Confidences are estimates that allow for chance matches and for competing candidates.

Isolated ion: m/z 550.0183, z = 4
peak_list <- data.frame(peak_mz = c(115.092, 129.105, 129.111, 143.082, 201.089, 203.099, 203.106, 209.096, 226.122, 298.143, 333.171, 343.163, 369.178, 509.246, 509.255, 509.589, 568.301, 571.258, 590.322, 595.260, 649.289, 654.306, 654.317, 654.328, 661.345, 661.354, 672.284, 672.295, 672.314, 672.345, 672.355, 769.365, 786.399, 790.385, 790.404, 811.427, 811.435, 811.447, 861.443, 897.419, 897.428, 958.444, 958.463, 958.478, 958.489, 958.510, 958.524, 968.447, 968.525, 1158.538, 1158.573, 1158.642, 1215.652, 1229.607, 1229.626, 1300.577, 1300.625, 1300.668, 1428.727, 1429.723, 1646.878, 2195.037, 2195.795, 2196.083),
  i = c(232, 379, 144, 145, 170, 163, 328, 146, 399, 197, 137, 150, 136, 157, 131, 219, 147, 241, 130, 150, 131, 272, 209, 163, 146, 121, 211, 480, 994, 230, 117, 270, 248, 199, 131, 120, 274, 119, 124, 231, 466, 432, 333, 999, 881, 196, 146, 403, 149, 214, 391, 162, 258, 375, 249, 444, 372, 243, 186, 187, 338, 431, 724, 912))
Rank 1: TPKESEPQAAAEPAEAKEGKE
ID confidence: 0.99
Modifications: none | Monoisotopic mass: 2196.0546 Da | Mass error: -4.8 ppm | Explained intensity: 36% | Backbone bonds with an ion: 11 of 20 | Protein: Brain acid soluble protein 1 (BASP1, P80723) | Position in protein: 36-56 | Taxon: Homo sapiens
Peak annotations: {"y3": 333.171, "y5": 590.322, "y6": 661.354, "y7": 790.385, "y8": 861.443, "y9": 958.489, "y11": 1158.573, "y12": 1229.607, "y13": 1300.625, "y14": 1428.727, "y15 3+": 509.255, "b6": 672.314, "b7": 769.365, "b8": 897.428, "b9": 968.447, "y11-NH3 2+": 571.258, "b6-H2O": 654.306, "AEP internal": 298.143, "AAAE internal": 343.163, "AAEP internal": 369.178, "y15 3+ M+1": 509.589, "y14 M+1": 1429.723}

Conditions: Species of origin: Homo sapiens. Conditions of this sample: run type: fraction series; strain: IHW09090; material: HLA-homozygous B lymphoblastoid cells; medium: RPMI with 15% fetal bovine serum and sodium pyruvate; extract: HLA-DQ-bound peptides (SPVL3 antibody affinity eluate); fraction: RP-HPLC fraction 15. Enzyme field: none; sample not digested. Source instrument: TripleTOF 5600.